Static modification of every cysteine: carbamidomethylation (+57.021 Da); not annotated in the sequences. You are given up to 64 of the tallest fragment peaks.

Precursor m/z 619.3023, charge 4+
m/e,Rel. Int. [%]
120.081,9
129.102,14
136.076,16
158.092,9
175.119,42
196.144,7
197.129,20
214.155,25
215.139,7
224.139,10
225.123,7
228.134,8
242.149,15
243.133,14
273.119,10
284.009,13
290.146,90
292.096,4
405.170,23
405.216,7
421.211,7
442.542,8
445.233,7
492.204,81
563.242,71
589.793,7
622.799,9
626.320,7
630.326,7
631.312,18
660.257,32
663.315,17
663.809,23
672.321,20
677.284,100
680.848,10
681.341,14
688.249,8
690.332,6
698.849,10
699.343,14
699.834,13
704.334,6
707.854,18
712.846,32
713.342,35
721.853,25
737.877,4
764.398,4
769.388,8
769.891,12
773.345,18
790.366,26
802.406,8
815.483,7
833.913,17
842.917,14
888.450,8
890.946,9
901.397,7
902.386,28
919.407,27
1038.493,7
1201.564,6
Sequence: QLYKDKEFGSM[Oxidation]VLELNASDDR, 99%
Modifications: oxidation on M11
Elemental formula: C106H168N28O38S
Calculated monoisotopic mass: 2473.1795 Da
Precursor error: +0.2 ppm
Protein: Replication factor C subunit 5 (RFC5, P40937)
Location: 76-96
Precursor neutral mass: 2473.180 Da
Stretches of unproven order: Q1-L2, K4-M11
Matched peaks:
ion	m/z
F immonium	120.081
Y immonium	136.076
y1-NH3	158.092
y1	175.119
a2	214.155
LE-CO internal	215.139
b2-H2O	224.139
b2-NH3	225.123
LN internal	228.134
b2	242.149
LE internal	243.133
y2-NH3	273.119
y2	290.146
GSM[Oxidation] internal	292.096
y3	405.170
b3	405.216
y4	492.204
y5	563.242
b10-H2O(2+)	589.793
b5-H2O	630.326
b5-NH3	631.312
y6-NH3	660.257
b11-H2O(2+)	663.315
b11-NH3(2+)	663.809
b11(2+)	672.321
y6	677.284
b12-H2O(2+)	712.846
b12-NH3(2+)	713.342
b12(2+)	721.853
b13-H2O(2+)	769.388
b13-H2O(2+) 13C	769.891
y7-NH3	773.345
y7	790.366
b14-H2O(2+)	833.913
b14(2+)	842.917
b7-NH3	888.450
b15-NH3(2+)	890.946
y8-H2O	901.397
y8-NH3	902.386
y8	919.407

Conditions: The sample originates from Homo sapiens. The enzyme used for digestion was trypsin. For these spectra the fragmentation method was HCD.